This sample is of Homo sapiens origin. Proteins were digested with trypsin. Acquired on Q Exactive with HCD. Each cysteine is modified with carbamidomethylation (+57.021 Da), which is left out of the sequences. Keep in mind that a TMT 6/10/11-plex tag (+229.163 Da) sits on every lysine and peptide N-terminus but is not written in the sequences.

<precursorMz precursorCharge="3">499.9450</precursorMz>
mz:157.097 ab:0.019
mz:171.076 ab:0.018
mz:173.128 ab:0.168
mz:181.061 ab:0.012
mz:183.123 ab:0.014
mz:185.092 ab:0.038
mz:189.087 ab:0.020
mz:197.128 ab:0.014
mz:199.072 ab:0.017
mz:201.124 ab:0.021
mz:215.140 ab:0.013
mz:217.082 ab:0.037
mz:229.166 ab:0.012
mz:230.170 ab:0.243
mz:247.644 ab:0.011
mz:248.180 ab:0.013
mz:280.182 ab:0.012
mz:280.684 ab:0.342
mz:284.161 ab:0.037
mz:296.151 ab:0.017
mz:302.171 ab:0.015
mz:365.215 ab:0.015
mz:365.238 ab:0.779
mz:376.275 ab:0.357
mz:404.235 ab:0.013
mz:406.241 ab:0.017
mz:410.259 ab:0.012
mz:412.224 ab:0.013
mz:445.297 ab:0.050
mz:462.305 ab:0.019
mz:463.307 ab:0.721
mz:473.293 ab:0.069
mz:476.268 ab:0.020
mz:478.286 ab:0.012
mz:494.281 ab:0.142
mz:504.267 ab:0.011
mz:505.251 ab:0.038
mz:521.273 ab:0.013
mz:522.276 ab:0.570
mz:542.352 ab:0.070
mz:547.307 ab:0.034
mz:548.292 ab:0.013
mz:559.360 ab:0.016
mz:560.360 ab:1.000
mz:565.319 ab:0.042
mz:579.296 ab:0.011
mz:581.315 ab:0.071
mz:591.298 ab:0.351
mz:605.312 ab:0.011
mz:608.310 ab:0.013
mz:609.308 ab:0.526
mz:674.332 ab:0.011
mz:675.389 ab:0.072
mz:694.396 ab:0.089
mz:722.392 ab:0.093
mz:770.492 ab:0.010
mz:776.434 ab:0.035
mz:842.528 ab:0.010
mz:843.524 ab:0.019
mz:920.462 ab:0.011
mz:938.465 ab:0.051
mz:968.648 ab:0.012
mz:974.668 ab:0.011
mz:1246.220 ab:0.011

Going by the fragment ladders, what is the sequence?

The precursor m/z of 499.9450 at charge 3+ translates to a neutral mass of 1496.813 Da.

Take water plus a proton (19.018) as the start and read the y series from the C-terminus:
y1 376.275: +357.257 = K(+229.16)
y2 463.307: +87.032 = S
y3 560.360: +97.053 = P
y4 675.389: +115.029 = D
y5 776.434: +101.045 = T
From the last y ion to the whole peptide (MH+): 721.39 = a gap that this step does not resolve

The b ions, taken from the N-terminus, build up from a proton (1.007):
b2 522.276: +521.269 = a gap, perhaps E + Y, after taking off the terminal +229.16
b3 609.308: +87.032 = S
b4 722.392: +113.084 = L/I
b6 938.465: +216.073 = a gap, perhaps D + T, or E + S
What is left from the last b ion to MH+ less water: 541.34 = a gap that this step does not resolve

The steps fix [gap 521.269]SLTDPSK, where a mass stands for residues that they leave open. L is written for L/I.

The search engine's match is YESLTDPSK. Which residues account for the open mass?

The gap of 521.269 is [+229.1629]-YE, calculated 521.269.
The peptide's calculated mass is 1496.813 Da.

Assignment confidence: confident, 99%
Fragment ions:
y1 +K: 376.275
y2 +S: 463.307
y3 +P: 560.360
y3²⁺: 280.684
y4 +D: 675.389
y5 +T: 776.434
b2 +YE: 522.276
b3 +S: 609.308
b4 +L: 722.392
b6 +TD: 938.465
y2-H2O: 445.297
y3-H2O: 542.352
b2-H2O: 504.267
b3-H2O: 591.298
b6-H2O: 920.462
a1: 365.238
a2: 494.281
a3: 581.315
a4: 694.396
int. PS-CO: 157.097
int. SL-CO: 173.128
int. PS: 185.092
int. ES-CO: 189.087
int. LT-H2O: 197.128
int. ES-H2O: 199.072
int. SL: 201.124
int. LT: 215.140
int. ES: 217.082
int. SLT-H2O: 284.161
int. SLT: 302.171
cleaved tag: 230.170